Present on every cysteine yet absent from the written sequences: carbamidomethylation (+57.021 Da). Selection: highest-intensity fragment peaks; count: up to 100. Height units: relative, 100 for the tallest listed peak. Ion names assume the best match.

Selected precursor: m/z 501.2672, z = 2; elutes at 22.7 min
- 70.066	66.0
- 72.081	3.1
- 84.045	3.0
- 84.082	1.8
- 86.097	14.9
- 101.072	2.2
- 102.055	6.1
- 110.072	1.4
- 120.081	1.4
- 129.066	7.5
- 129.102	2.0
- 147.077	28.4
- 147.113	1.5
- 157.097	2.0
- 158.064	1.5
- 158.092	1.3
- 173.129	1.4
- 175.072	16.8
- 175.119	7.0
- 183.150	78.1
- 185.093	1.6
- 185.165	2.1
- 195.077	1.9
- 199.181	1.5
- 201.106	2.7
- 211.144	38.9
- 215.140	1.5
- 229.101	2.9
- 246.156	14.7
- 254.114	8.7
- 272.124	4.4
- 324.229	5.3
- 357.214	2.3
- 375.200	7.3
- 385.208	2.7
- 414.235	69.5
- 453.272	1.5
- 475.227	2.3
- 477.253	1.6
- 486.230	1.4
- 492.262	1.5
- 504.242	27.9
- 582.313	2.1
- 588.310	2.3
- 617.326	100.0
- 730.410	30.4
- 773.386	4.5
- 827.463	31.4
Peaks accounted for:
70.066 immonium P
84.045 immonium E-18
86.097 immonium L/I
102.055 immonium E
147.077 a2
157.097 internal SP-28
158.092 y1-17
175.072 b2
175.119 y1
183.150 internal PI-28
185.093 internal SP
211.144 internal PI
246.156 y2
254.114 b3-18
272.124 b3
324.229 internal PIL
357.214 a4
375.200 y3
385.208 b4
414.235 y7(2+)
453.272 internal PILE
486.230 y4-18
492.262 parent-18(2+)
504.242 y4
582.313 internal PILEE
617.326 y5
730.410 y6
827.463 y7
Best hit: SSPILEEAR
Probability correct: 99%
Other contenders: -
Modifications: none; Monoisotopic mass: 1000.5189 Da; Share of listed intensity explained: 92%; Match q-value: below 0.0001; Source protein: Histidine ammonia-lyase (hutH, Q7N296); Protein positions: 458-466; Observed mass: 1000.520 Da; Order not shown by the fragments: none

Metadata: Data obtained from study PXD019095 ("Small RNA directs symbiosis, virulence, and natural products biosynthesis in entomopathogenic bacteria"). Sampled organism(s): Photorhabdus laumondii. The study examines how the Hfq-dependent small RNA ArcZ controls specialized metabolite production in entomopathogenic bacteria by base-pairing with the mRNA of the repressor HexA. Label-free proteomics of bacterial cell pellets was used alongside transcriptomics to describe the regulon. enzyme=trypsin. Run on Q Exactive.